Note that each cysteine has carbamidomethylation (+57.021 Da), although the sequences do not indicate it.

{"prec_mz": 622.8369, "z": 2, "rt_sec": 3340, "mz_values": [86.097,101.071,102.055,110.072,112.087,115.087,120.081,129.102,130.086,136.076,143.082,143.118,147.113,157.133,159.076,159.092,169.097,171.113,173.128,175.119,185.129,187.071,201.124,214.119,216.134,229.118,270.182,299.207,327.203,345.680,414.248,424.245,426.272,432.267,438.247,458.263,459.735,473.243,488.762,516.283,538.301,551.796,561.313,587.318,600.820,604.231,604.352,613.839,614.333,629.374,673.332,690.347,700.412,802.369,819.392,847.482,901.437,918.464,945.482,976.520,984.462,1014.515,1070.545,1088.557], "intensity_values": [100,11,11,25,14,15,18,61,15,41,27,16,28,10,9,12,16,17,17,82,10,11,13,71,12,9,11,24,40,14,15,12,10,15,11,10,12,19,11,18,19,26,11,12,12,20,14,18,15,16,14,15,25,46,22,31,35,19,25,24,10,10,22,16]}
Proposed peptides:
1. AAALVEEETRR (0.99)
Formula: C51H89N17O19; Calculated monoisotopic mass: 1243.6521 Da; Error: +5.8 ppm; Bond coverage: 9 of 10; Protein: Pre-mRNA-splicing factor SPF27 (BCAS2, O75934); Protein positions: 32-42; Species: Homo sapiens; Cleavage: one end was not made by the enzyme
Peak identities:
  86.097 L/I immonium
  102.055 E immonium
  112.087 R-NH3 immonium
  115.087 a2
  143.082 b2
  157.133 int AL-CO
  175.119 y1
  185.129 int AL
  201.124 int VE-CO
  214.119 b3
  229.118 int VE
  299.207 a4
  327.203 b4
  345.680 y5^2
  426.272 b5
  432.267 y3
  459.735 y7^2
  516.283 y8^2
  551.796 y9^2
  561.313 y4
  587.318 y10^2
  673.332 y5-NH3
  690.347 y5
  802.369 y6-NH3
  819.392 y6
  901.437 y7-NH3
  918.464 y7
  1014.515 y8-NH3
  1070.545 b10

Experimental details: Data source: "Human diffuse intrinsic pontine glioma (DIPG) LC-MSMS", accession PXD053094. Source species: Homo sapiens. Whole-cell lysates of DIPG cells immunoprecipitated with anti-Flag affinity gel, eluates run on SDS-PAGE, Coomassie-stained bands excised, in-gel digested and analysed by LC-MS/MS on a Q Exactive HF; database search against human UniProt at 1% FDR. Sample details: material: anti-Flag immunoprecipitate from whole-cell lysate; extract: Flag affinity pull-down, SDS-PAGE gel bands. The protease used was trypsin. Acquired on Q Exactive HF with HCD.